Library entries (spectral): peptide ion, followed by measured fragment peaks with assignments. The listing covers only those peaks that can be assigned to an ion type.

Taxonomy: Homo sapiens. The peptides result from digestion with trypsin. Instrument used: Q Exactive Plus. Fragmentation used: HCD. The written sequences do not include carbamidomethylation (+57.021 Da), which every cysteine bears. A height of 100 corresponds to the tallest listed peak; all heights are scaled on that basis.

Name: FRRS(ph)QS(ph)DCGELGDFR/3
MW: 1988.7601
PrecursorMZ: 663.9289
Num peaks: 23
101.072 7 Q immonium
102.055 5 E immonium
120.081 13 F immonium
158.092 4 y1-NH3
175.119 14 y1
230.642 3 b3++
265.153 7 b4-H3PO4++
305.159 4 y2-NH3
322.187 100 y2
329.182 14 b5-H3PO4++
412.684 11 b6-H3PO4++
470.195 15 b7-H3PO4++
494.233 5 y4
519.187 2 b7++
550.211 2 b8-H3PO4++
607.320 9 y5
631.267 25 precursor-H3PO4+++
643.241 9 b10-H3PO4++
728.303 5 b12-H3PO4++
785.809 18 b13-H3PO4++
793.382 9 y7
953.415 11 y8
1137.458 2 y10-H3PO4
ID confidence: very strong, 99%

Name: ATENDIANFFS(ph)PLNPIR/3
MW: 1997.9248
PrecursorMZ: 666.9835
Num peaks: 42
102.055 10 E immonium
120.081 100 F immonium
145.097 20 a2
155.082 22 b2-H2O
173.093 18 b2
175.119 15 y1
183.149 12 internal PL-CO
186.087 11 internal AN
201.123 4 internal DI-CO
203.102 9 internal TE-CO
211.145 6 internal PL
229.118 3 internal DI
230.076 12 internal ND
231.097 4 internal TE
284.125 8 b3-H2O
288.203 2 y2
325.186 3 internal PLN
333.156 3 internal ANF
341.108 13 internal END-H2O
343.159 9 internal NDI
355.221 16 y6++
359.119 11 internal END
368.229 3 y3-NH3
385.255 46 y3
389.731 24 y7-H3PO4++
414.198 5 internal NDIA
460.164 4 internal TEND
463.268 17 y8-H3PO4++
482.269 3 y4-NH3
499.298 35 y4
514.176 3 b5-NH3
531.206 4 b5
612.384 14 y5
697.314 2 b7-H2O
709.436 39 y6
778.453 25 y7-H3PO4
858.428 2 y7-H2O
876.431 3 y7
925.523 39 y8-H3PO4
1072.584 12 y9-H3PO4
1186.623 11 y10-H3PO4
1257.663 10 y11-H3PO4
ID confidence: very strong, 99%

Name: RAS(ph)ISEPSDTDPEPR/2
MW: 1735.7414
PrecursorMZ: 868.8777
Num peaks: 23
175.118 1 y1
228.145 5 b2
255.144 6 y2-NH3
272.171 37 y2
297.166 8 b3-H3PO4
410.252 10 b4-H3PO4
498.267 100 y4
626.324 4 b6-H3PO4
706.298 1 b6-H2O
714.346 7 y6
724.300 5 b6
819.888 96 precursor-H3PO4++
859.866 1 precursor-H2O++
925.439 7 b9-H3PO4
1013.455 8 y9
1023.407 2 b9
1124.477 2 b10
1141.511 44 b11-H3PO4
1221.469 1 b11-H2O
1229.517 2 y11
1239.486 10 b11
1342.592 4 y12
1367.612 8 b13-H3PO4
ID confidence: very strong, 99%

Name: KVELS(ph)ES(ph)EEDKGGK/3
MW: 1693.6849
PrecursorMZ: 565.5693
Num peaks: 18
101.108 3 a1
102.055 21 E immonium
129.102 100 y1-H2O
130.086 12 y1-NH3
147.113 15 y1
187.108 13 y2-NH3
204.134 3 y2
211.144 2 b2-NH3
244.129 3 y3-NH3
252.642 2 y5++
261.156 18 y3
340.185 2 b3-NH3
357.210 2 b3
389.251 11 y4
486.265 2 y5-H2O
504.277 5 y5
615.314 2 y6-H2O
633.320 8 y6
ID confidence: very strong, 99%

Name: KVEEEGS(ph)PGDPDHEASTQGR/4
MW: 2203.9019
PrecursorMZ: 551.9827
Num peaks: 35
101.108 5 a1
102.055 30 E immonium
110.071 100 H immonium
158.093 6 y1-NH3
175.119 24 y1
201.123 7 internal VE-CO
213.087 27 internal DP
228.172 6 b2
229.119 8 internal VE
232.139 9 y2
241.079 8 internal EE-H2O
253.093 7 internal DH
259.094 8 internal EE
267.108 8 internal HE
270.109 23 internal PGD
350.146 23 internal PDH
357.215 6 b3
360.197 5 y3
388.184 25 internal ASTQ
443.210 46 y8++
456.207 7 y13+++
461.248 10 y4
479.187 7 internal PDHE
505.725 7 b10-H3PO4++
540.245 36 y10-H2O++
548.280 48 y5
549.251 65 y10++
619.318 85 y6
626.272 9 y12-H2O++
635.276 12 y12++
730.336 6 y7-H2O
746.822 8 y15-H3PO4++
748.357 49 y7
885.416 17 y8
1097.495 10 y10
ID confidence: very strong, 99%